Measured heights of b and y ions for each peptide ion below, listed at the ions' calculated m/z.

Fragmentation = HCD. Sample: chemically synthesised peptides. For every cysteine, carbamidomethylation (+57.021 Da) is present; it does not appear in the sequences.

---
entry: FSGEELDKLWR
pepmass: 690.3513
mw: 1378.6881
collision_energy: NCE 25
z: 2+
m_z: [175.119, 235.108, 292.129, 359.206, 361.198, 415.748, 421.172, 474.282, 480.269, 544.790, 550.214, 573.301, 602.377, 603.295, 616.817, 663.298, 717.404, 778.325, 830.488, 906.420, 959.531, 1019.504, 1088.573, 1145.595, 1205.584, 1232.627]
ab: [18, 20, 4, 1, 18, 1, 14, 20, 11, 9, 10, 89, 42, 1, 100, 6, 35, 18, 32, 5, 34, 11, 7, 30, 8, 8]
assignment: ["y1", "b2", "b3", "y5++", "y2", "y6++", "b4", "y3", "y7++", "y8++", "b5", "y9++", "y4", "b10++", "y10++", "b6", "y5", "b7", "y6", "b8", "y7", "b9", "y8", "y9", "b10", "y10"]

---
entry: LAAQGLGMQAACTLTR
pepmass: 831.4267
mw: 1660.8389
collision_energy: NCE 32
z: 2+
m_z: [175.119, 185.128, 256.166, 276.167, 384.224, 389.251, 441.246, 490.298, 554.330, 650.329, 721.366, 739.366, 792.403, 920.462, 1051.502, 1108.524, 1221.608, 1278.629, 1406.688, 1477.725, 1548.762]
ab: [14, 36, 13, 10, 5, 6, 12, 8, 2, 21, 28, 3, 36, 41, 24, 100, 19, 56, 4, 4, 2]
assignment: ["y1", "b2", "b3", "y2", "b4", "y3", "b5", "y4", "b6", "y5", "y6", "y14++", "y7", "y8", "y9", "y10", "y11", "y12", "y13", "y14", "y15"]

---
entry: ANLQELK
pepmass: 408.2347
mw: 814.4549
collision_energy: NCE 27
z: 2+
m_z: [147.113, 186.087, 260.197, 299.171, 389.239, 517.298, 630.382, 744.425]
ab: [98, 57, 40, 18, 25, 41, 100, 36]
assignment: ["y1", "b2", "y2", "b3", "y3", "y4", "y5", "y6"]

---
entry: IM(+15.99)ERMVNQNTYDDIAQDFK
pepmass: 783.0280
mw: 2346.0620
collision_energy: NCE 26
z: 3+
m_z: [147.113, 261.127, 294.181, 339.159, 388.693, 409.208, 445.715, 509.744, 537.267, 546.270, 557.756, 566.766, 608.304, 617.289, 665.302, 677.311, 698.821, 721.388, 729.331, 756.334, 776.379, 786.352, 813.848, 836.415, 870.390, 890.422, 951.442, 1018.481, 1043.979, 1114.505, 1117.496, 1132.524, 1215.553, 1233.571, 1329.596]
ab: [10, 7, 24, 2, 3, 21, 10, 35, 16, 3, 8, 43, 81, 59, 2, 15, 4, 20, 2, 19, 46, 3, 15, 36, 3, 36, 100, 28, 12, 83, 7, 14, 34, 8, 15]
assignment: ["y1", "b2", "y2", "b5++", "b6++", "y3", "b7++", "b8++", "y4", "b4", "y9++", "b9++", "y5", "b10++", "y11++", "b5", "b11++", "y6", "y12++", "b12++", "b6", "y13++", "b13++", "y7", "b14++", "b7", "y8", "b8", "y17++", "y9", "y18++", "b9", "y10", "b10", "y11"]

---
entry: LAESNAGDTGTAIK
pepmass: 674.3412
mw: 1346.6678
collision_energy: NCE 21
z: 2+
m_z: [147.113, 185.128, 260.197, 314.171, 331.234, 401.203, 432.282, 474.243, 489.303, 515.246, 517.759, 582.281, 586.283, 590.351, 617.799, 643.305, 705.378, 758.332, 762.399, 833.436, 859.379, 947.479, 1034.511, 1088.485, 1163.554, 1201.570, 1234.591]
ab: [20, 44, 9, 31, 9, 16, 3, 2, 10, 15, 5, 55, 29, 17, 20, 3, 10, 6, 100, 44, 3, 28, 45, 4, 24, 8, 5]
assignment: ["y1", "b2", "y2", "b3", "y3", "b4", "y4", "y10++", "y5", "b5", "y11++", "y12++", "b6", "y6", "y13++", "b7", "y7", "b8", "y8", "y9", "b9", "y10", "y11", "b12", "y12", "b13", "y13"]

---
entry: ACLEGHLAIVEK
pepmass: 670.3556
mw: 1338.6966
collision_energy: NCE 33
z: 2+
m_z: [147.113, 232.075, 276.155, 345.159, 375.224, 391.187, 405.248, 426.705, 433.758, 474.202, 483.247, 488.308, 498.280, 554.822, 559.345, 634.837, 668.282, 672.429, 781.366, 809.488, 852.403, 866.509, 965.487, 995.552, 1064.556, 1108.636, 1193.598]
ab: [47, 100, 34, 17, 29, 4, 5, 5, 7, 4, 2, 13, 6, 20, 24, 19, 19, 17, 24, 14, 39, 38, 32, 31, 18, 33, 7]
assignment: ["y1", "b2", "y2", "b3", "y3", "b7++", "y7++", "b8++", "y8++", "b4", "b9++", "y4", "y9++", "y10++", "y5", "y11++", "b6", "y6", "b7", "y7", "b8", "y8", "b9", "y9", "b10", "y10", "b11"]